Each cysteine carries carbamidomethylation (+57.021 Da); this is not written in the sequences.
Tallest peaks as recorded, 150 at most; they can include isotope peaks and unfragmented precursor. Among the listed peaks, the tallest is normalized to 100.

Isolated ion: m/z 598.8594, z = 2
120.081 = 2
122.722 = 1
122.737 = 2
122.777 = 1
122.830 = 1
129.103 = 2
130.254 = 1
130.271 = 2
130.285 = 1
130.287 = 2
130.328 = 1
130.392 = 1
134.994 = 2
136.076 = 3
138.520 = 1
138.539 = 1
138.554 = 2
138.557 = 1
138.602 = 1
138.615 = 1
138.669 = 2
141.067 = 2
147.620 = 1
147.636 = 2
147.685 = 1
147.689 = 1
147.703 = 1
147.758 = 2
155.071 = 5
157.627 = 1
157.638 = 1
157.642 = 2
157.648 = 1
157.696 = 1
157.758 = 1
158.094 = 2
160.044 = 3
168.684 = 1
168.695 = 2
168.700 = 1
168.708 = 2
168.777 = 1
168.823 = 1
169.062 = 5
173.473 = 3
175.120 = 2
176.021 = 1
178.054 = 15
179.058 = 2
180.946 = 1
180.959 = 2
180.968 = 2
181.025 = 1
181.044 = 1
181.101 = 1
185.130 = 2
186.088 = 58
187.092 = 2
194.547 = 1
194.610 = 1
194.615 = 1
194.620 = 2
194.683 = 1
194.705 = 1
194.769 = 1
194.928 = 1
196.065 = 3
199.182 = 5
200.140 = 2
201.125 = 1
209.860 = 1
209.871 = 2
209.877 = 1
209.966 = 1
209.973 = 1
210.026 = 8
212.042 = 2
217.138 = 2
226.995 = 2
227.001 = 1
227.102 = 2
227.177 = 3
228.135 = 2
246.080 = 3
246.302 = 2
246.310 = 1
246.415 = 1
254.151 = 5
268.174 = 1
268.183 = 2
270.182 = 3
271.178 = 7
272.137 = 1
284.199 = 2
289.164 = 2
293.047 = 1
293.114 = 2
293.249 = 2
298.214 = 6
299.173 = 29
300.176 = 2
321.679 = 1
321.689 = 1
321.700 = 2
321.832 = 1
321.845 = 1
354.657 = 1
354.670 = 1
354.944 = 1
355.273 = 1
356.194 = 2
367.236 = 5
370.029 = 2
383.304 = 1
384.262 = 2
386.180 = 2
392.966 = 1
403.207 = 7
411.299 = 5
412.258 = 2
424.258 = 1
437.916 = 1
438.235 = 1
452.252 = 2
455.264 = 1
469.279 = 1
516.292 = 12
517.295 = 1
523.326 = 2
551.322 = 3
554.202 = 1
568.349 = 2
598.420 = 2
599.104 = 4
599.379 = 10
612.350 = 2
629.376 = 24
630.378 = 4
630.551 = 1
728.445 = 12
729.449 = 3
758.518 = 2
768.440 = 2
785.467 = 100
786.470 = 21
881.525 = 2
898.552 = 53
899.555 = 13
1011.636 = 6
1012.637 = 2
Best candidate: ANIIGVILNNR
Posterior probability: 99%
Error: +0.5 ppm
Matched intensity: 64%
Bonds covered: 9 of 10
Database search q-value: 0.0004
Protein: Putative non-specific protein-tyrosine kinase (KsCSTR_35100, Q1Q6U3)
Residues: 535-545
Ion assignments:
- 158.094: a2
- 169.062: b2-NH3
- 175.120: y1
- 186.088: b2
- 187.092: b2 isotope
- 199.182: internal II-CO
- 200.140: internal NI-CO
- 227.177: internal II
- 228.135: internal NI
- 270.182: internal IGV
- 271.178: a3
- 272.137: y2-NH3
- 284.199: internal IIG
- 289.164: y2
- 299.173: b3
- 300.176: b3 isotope
- 384.262: a4
- 386.180: y3-NH3
- 403.207: y3
- 412.258: b4
- 452.252: b5-NH3
- 455.264: internal ILNN
- 469.279: b5
- 516.292: y4
- 517.295: y4 isotope
- 551.322: b6-NH3
- 568.349: b6
- 612.350: y5-NH3
- 629.376: y5
- 630.378: y5 isotope
- 728.445: y6
- 729.449: y6 isotope
- 768.440: y7-NH3
- 785.467: y7
- 786.470: y7 isotope
- 881.525: y8-NH3
- 898.552: y8
- 899.555: y8 isotope
- 1011.636: y9
- 1012.637: y9 isotope

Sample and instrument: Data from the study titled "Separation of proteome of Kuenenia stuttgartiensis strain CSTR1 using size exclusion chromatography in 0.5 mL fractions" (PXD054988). This one is from Candidatus Kuenenia stuttgartensis. Recorded for this sample: run type: fraction series; strain: CSTR1; material: cell extract; extract: size exclusion fraction F4 (0.5 mL); fraction: F4. The digest was prepared with trypsin. Data were collected with HCD fragmentation on Orbitrap Fusion.